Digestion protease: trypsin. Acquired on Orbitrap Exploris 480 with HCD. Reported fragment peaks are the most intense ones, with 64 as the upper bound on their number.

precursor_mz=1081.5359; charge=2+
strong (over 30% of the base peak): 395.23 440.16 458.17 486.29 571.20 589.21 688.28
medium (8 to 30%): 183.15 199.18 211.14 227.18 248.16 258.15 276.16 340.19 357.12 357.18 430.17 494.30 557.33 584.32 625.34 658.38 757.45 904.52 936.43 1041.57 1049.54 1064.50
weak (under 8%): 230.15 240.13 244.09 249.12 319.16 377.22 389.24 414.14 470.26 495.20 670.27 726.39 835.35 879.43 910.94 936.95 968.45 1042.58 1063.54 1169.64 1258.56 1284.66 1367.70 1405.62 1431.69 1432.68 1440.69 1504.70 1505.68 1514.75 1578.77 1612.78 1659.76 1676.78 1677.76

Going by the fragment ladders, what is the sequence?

The neutral mass is 2161.057 Da for the 2+ precursor at m/z 1081.5359.

y ladder, read from the C-terminal end, beginning with water plus a proton (19.018):
y2 276.16: +257.14 = maybe E + K, or R + T; order not shown
y3 389.24: +113.08 = L/I
y4 486.29: +97.05 = P
y5 557.33: +71.04 = A
y6 658.38: +101.05 = T
y7 757.45: +99.07 = V
y8 904.52: +147.07 = F
y9 1041.57: +137.05 = H
y10 1169.64: +128.07 = Q
y11 1284.66: +115.02 = D
y12 1431.69: +147.03 = M(+15.99)
y13 1578.77: +147.08 = F
Gap from the last y ion to MH+: 583.29 = a gap that this step does not resolve

Reading the b ions from the N-terminus, with a proton (1.007) as the start:
b2 227.18: +226.17 = perhaps L/I + L/I
b? 470.26: +243.08 = maybe D + Q, or E + N; order not shown
b? 1258.56: +788.30 = a gap that this step does not resolve
b? 1405.62: +147.06 = F
b? 1504.70: +99.08 = V
b? 1676.78: +172.08 = maybe A + T; order not shown

Between the cleavages of b 470.26 and y 1578.77, by the precursor mass: 114.04 = N

Reading, N- to C-terminus: [226.17 Da][243.08 Da]NFM(ox)DQHFVTAPL[257.14 Da] (unresolved stretches are given as masses). Leu and Ile weigh the same, so both are written L.

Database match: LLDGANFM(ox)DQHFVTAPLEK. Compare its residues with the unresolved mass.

226.17 = LL (calculated 226.168)
243.08 = DGA (calculated 243.086)
257.14 = EK (calculated 257.138)
Total: 2161.051 Da calculated, 2161.057 Da from the precursor.

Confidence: 99%
Fragment assignments: a2 (199.18), b2 (227.18), int. DGA (244.09), y2-H2O (258.15), y2 (276.16), int. PLE (340.19), int. LDGA (357.18), y3 (389.24), b5 (470.26), y4 (486.29), y5 (557.33), y6 (658.38), y7 (757.45), y8 (904.52), y16^2 (910.94), y17^2 (968.45), y9 (1041.57), p-CH4SO^2 (1049.54), y10 (1169.64), b11 (1258.56), y11 (1284.66), y12-CH4SO (1367.70), b12 (1405.62), y12 (1431.69), b13-CH4SO (1440.69), b13 (1504.70), y13 (1578.77), b15-CH4SO (1612.78), b15-NH3 (1659.76), b15 (1676.78)